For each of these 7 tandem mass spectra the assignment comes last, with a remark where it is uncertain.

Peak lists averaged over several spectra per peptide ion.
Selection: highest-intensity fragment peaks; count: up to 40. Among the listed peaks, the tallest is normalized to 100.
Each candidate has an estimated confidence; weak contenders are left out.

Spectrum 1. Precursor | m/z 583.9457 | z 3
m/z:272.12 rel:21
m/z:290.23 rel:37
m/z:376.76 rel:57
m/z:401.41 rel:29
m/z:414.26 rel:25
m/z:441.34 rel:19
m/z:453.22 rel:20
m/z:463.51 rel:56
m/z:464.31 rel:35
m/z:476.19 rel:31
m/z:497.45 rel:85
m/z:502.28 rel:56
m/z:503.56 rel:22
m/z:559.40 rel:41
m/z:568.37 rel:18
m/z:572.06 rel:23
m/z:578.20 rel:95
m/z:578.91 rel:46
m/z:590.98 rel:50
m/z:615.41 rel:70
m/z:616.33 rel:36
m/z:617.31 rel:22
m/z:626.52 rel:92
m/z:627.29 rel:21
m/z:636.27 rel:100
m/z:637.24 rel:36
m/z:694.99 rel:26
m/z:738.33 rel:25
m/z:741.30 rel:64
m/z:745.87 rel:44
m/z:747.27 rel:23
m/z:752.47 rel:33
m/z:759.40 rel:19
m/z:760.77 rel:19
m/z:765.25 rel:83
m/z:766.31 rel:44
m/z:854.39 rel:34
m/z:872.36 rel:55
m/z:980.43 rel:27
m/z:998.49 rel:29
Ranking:
- EMTHAGELEHLTPER | 0.99
Chemical formula: C73H116N22O26S
Protein match: Multifunctional CCA protein (cca, P06961)
Assignments: 376.76: y6++ | 401.41: y3 | 441.34: y7++ | 502.28: y4 | 568.37: b10++ | 578.20: prec-H2O+++ | 590.98: y10++ | 615.41: y5 | 616.33: y5 M+1 | 626.52: y11++ | 694.99: y12++ | 738.33: b7-H2O | 745.87: y13++ | 752.47: y6 | 980.43: b9-H2O | 998.49: b9

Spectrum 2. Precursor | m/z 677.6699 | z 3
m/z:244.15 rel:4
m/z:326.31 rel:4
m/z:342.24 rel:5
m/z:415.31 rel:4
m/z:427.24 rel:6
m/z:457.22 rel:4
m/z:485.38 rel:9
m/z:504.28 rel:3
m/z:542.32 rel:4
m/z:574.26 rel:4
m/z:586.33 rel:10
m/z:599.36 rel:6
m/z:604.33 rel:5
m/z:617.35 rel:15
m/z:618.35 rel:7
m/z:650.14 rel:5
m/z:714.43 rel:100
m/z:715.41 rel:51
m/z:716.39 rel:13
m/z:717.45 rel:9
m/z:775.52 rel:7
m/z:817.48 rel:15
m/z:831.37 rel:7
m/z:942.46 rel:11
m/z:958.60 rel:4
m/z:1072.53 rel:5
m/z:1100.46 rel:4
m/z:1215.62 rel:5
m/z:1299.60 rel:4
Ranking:
- LVIEMETN[Deamidated]GTIDPEEAIR | 0.99
Chemical formula: C86H143N21O33S
Protein match: DNA-directed RNA polymerase subunit alpha (rpoA, P0A7Z4)
Assignments: 326.31: b3 | 342.24: y3-NH3 | 415.31: y7++ | 427.24: a4 | 586.33: b5 | 617.35: y5 | 618.35: y5 M+1 | 714.43: y6 | 942.46: y8 | 1072.53: b10-NH3 | 1100.46: y10 | 1215.62: y11

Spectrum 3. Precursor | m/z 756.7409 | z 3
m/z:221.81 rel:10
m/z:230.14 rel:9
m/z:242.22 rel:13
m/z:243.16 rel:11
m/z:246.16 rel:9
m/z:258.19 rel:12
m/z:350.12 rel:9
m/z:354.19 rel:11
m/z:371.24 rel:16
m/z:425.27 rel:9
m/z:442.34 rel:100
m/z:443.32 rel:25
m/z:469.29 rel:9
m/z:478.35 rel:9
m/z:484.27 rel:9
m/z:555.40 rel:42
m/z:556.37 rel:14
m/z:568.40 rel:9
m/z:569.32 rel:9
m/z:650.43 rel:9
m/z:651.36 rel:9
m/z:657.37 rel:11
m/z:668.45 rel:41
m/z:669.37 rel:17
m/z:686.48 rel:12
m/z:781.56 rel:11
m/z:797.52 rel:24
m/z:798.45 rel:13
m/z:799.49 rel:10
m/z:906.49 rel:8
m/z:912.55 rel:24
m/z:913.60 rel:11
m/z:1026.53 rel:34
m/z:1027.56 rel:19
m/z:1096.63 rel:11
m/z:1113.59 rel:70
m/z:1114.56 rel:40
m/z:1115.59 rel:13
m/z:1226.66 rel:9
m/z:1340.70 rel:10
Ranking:
- QELLTTLQN[Deamidated]LSNDELLPVAR | 0.60
- QELLTTLQNLSN[Deamidated]DELLPVAR | 0.40
The site of the modification is ambiguous.
Protein match: Phosphoenolpyruvate carboxylase (ppc, P00864)
Assignments, taking the likeliest candidate: 221.81: y4++ | 230.14: a2 | 246.16: y2 | 258.19: b2 | 354.19: b3-NH3 | 371.24: b3 | 425.27: y4-NH3 | 442.34: y4 | 443.32: y4 M+1 | 484.27: b4 | 555.40: y5 | 556.37: y5 M+1 | 568.40: b5-NH3 | 650.43: y6-H2O | 651.36: y6-NH3 | 668.45: y6 | 686.48: b6 | 781.56: b7-H2O | 797.52: y7 | 798.45: y7 M+1 | 912.55: y8 | 913.60: y8 M+1 | 1026.53: y9 | 1027.56: y9 M+1 | 1096.63: y10-NH3 | 1113.59: y10 | 1114.56: y10 M+1 | 1226.66: y11

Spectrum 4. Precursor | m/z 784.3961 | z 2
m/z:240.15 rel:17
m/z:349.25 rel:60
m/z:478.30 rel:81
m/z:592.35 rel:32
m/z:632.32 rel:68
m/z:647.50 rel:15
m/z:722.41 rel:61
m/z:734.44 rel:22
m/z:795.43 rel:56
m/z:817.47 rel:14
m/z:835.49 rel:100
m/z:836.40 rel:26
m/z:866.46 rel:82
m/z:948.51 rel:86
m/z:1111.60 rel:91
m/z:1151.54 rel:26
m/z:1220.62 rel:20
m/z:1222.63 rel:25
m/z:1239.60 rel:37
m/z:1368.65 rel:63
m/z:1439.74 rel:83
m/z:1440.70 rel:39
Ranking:
- KAEQYLLEN[Deamidated]ETTK | 0.99
Chemical formula: C68H110N16O26
Protein match: Aspartate aminotransferase (aspC, P00509)
Assignments: 349.25: y3 | 478.30: y4 | 592.35: a5 | 722.41: y6 | 817.47: y7-H2O | 835.49: y7 | 836.40: y7 M+1 | 948.51: y8 | 1111.60: y9 | 1222.63: y10-NH3 | 1239.60: y10 | 1368.65: y11 | 1439.74: y12 | 1440.70: y12 M+1

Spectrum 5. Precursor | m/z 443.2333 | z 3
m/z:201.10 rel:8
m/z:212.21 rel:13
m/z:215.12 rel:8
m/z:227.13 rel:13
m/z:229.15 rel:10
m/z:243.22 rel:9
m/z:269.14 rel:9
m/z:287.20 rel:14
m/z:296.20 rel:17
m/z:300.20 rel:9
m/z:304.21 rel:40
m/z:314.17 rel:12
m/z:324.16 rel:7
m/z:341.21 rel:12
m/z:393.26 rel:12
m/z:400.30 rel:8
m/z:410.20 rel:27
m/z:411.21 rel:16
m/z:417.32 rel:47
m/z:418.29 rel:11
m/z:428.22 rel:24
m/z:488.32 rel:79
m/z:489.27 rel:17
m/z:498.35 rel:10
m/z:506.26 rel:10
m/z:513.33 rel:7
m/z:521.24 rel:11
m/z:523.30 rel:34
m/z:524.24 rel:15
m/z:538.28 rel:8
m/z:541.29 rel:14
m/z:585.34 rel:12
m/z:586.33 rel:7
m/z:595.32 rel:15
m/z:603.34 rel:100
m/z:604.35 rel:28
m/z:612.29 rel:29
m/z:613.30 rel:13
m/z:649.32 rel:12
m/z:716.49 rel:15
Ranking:
- NPESLALDAIER | 0.99
Chemical formula: C56H94N16O21
Protein match: 5-oxoprolinase subunit B (pxpB, P0AAV4)
Assignments: 212.21: b2 | 287.20: y2-NH3 | 304.21: y2 | 324.16: b3-NH3 | 341.21: b3 | 410.20: b4-H2O | 417.32: y3 | 418.29: y3 M+1 | 428.22: b4 | 488.32: y4 | 489.27: y4 M+1 | 523.30: b5-H2O | 541.29: b5 | 585.34: y5-H2O | 603.34: y5 | 604.35: y5 M+1 | 612.29: b6 | 613.30: b6 M+1 | 716.49: y6

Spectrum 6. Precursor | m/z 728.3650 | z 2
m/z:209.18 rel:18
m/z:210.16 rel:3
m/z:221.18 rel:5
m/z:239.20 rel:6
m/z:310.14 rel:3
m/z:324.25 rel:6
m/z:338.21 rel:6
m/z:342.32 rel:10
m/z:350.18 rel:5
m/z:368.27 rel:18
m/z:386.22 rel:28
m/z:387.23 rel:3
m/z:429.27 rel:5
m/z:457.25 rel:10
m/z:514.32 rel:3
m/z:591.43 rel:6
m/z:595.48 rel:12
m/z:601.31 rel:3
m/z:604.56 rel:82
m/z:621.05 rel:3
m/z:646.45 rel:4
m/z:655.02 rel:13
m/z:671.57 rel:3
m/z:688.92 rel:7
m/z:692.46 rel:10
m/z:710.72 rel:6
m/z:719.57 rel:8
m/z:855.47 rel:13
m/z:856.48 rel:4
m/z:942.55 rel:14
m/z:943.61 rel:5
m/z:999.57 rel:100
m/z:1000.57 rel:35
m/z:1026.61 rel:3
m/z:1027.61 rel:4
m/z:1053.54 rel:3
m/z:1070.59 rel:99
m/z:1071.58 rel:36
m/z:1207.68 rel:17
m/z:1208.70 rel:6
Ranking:
- FTHAGSYTTTITR | 0.99
Chemical formula: C64H98N18O21
Protein match: AMP nucleosidase (amn, P0AE12)
Assignments: 221.18: a2 | 368.27: b3-H2O | 386.22: b3 | 387.23: b3 M+1 | 429.27: a4 | 457.25: b4 | 514.32: b5 | 591.43: y5 | 595.48: y11-H2O++ | 601.31: b6 | 604.56: y11++ | 655.02: y12++ | 692.46: y6 | 719.57: prec-H2O++ | 855.47: y7 | 856.48: y7 M+1 | 942.55: y8 | 943.61: y8 M+1 | 999.57: y9 | 1000.57: y9 M+1 | 1053.54: y10-NH3 | 1070.59: y10 | 1071.58: y10 M+1 | 1207.68: y11 | 1208.70: y11 M+1

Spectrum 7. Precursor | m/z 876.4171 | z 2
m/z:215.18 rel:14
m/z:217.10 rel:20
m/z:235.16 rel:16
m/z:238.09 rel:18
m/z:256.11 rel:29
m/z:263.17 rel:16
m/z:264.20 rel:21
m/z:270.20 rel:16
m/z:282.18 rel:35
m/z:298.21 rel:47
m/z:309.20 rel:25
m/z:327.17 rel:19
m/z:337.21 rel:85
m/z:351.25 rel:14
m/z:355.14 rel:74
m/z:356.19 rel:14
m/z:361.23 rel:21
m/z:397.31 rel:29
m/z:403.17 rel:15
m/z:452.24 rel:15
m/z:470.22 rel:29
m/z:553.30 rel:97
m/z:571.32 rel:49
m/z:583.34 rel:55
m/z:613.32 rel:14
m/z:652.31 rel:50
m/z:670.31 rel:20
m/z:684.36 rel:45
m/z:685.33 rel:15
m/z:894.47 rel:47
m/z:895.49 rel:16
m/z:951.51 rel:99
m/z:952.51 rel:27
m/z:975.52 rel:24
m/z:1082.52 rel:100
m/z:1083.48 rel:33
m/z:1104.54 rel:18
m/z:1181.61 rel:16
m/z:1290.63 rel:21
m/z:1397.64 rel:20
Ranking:
- DFAQSVEGMVLVDGER | 0.90
Chemical formula: C74H118N20O27S
Protein match: Type IV methyl-directed restriction enzyme EcoKMrr (mrr, P24202)
Assignments: 235.16: a2 | 263.17: b2 | 361.23: y3 | 670.31: y6-H2O | 975.52: y9 | 1104.54: y10 | 1290.63: y12

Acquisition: Derived from Escherichia coli. Fragmentation: HCD. Fragment masses are of low resolution, good to about 0.5 m/z.